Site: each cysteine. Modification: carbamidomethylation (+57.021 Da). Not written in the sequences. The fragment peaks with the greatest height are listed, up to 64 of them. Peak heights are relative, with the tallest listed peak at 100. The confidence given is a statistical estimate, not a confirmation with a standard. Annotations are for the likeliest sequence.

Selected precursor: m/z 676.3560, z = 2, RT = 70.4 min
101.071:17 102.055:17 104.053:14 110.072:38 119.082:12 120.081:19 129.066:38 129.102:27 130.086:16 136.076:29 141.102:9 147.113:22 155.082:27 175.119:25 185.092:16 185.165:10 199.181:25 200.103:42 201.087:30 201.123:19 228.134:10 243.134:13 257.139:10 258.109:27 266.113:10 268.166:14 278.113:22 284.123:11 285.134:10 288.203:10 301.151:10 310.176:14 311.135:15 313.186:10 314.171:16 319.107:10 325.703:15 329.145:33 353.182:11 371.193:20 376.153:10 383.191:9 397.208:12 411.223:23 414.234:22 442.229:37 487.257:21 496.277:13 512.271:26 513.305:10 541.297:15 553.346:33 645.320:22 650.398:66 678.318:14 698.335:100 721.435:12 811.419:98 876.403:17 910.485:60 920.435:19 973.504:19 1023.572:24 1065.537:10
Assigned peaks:
101.071  a(2)
102.055  Imm-E
129.066  b(2)
129.102  y(1)-H2O
130.086  y(1)-NH3
136.076  Imm-Y
147.113  y(1)
200.103  b(3)
201.087  internal AE
243.134  internal EL
258.109  internal GAE
301.151  a(4)
310.176  y(2)
311.135  b(4)-H2O
314.171  internal AEL
329.145  b(4)
371.193  internal GAEL
397.208  y(7)-H2O^2
411.223  y(3)
414.234  a(5)
442.229  b(5)
512.271  y(4)
513.305  a(6)
541.297  b(6)
698.335  y(6)
811.419  y(7)
910.485  y(8)
1023.572  y(9)
Leading candidate: AGAELVLGETTYK, probability 99%
Calculated monoisotopic mass: 1350.7031 Da
Cleavages seen: 10 of 12
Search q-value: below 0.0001
From protein: Extended synaptotagmin-1 (esyt1b, A0A8C4HT70)

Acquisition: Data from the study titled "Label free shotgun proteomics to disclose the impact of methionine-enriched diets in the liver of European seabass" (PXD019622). Biological source: Dicentrarchus labrax. Recorded for this sample: material: liver; time: 85 days of feeding. For digestion, trypsin was used. The measurements were made on Q Exactive.